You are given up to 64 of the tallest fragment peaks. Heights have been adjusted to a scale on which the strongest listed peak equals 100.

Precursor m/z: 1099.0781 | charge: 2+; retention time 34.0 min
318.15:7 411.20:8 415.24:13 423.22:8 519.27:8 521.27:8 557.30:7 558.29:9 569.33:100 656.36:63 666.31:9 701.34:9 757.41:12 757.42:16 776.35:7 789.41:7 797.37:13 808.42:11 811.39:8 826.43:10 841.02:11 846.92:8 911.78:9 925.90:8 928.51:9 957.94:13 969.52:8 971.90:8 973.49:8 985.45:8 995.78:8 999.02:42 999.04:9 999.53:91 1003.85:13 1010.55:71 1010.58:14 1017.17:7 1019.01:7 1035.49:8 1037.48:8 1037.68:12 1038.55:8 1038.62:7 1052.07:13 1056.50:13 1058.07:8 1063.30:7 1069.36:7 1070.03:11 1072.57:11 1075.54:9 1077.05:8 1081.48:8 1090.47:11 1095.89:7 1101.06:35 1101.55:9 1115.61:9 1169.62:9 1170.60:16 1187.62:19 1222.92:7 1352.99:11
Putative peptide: SLPSTAVTSETLPGSLSPPVEK
Estimated confidence: 90%
Modified residues: none
Molecular formula: C96H161N23O35
Calculated mass: 2196.1525 Da
Precursor mass error: -5.0 ppm
Share of listed intensity explained: 45%
Bonds covered: 7 of 21
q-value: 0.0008
Observed mass: 2196.142 Da
Residues the ladder does not order: S1-L2, P3-A6, S9-E10, T11-L12, P13-S17, P18-K22
Peak annotations:
  557.30 b6
  569.33 y5
  656.36 b7
  757.41 b8
  826.43 b9-H2O
  973.49 b10
  999.02 y20++
  999.53 y20++ 13C
  1010.55 y10
  1169.62 b12-H2O
  1187.62 b12

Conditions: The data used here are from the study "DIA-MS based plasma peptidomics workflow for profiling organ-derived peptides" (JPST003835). Source organism: Mus musculus. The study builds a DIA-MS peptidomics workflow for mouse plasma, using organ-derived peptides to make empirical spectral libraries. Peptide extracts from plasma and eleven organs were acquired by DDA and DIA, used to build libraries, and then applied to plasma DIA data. Experimental condition: material: pancreas; extract: endogenous peptide extract. No protease digestion was performed before the peptides were measured. Measurements were performed with timsTOF HT as the instrument.